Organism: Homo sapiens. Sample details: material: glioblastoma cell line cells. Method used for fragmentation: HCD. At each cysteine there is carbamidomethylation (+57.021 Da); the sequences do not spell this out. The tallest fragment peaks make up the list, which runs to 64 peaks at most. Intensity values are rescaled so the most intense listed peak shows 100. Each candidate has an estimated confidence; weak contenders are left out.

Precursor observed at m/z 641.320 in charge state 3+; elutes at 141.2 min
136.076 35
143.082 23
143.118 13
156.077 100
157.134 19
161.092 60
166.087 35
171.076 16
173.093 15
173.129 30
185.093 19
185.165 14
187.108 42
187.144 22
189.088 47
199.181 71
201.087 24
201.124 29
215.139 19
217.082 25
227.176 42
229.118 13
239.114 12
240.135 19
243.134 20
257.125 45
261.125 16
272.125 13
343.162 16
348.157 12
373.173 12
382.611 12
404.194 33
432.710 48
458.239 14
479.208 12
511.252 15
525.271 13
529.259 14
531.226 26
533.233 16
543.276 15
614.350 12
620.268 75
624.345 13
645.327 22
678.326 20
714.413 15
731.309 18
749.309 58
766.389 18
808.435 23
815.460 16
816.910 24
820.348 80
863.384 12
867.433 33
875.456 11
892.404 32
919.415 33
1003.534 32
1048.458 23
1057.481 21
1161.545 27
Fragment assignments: y1 156.077, y2 257.125, y3 404.194, y4 533.233, y5 620.268, y6 749.309, y7 820.348, y8 919.415, y9 1048.458, y10 1161.545, y11(2+) 645.327, y13(2+) 766.389, y14(2+) 816.910, y15(2+) 867.433, b2 189.088, b9 1003.534, y2-18 239.114, b2-18 171.076, b3-18 272.125, b4-18 373.173, a2 161.092, internal-AE-28 173.093, internal-TL-28 187.144, internal-AE 201.087, internal-EV-28 201.124, internal-TL 215.139, internal-ES 217.082, internal-EV 229.118, internal-LE 243.134
Candidate: TSTTLEKLEVAESEFTH (0.99)
Elemental formula: C83H132N20O32
Explained intensity: 55%
Species: Homo sapiens
Measured neutral mass: 1920.938 Da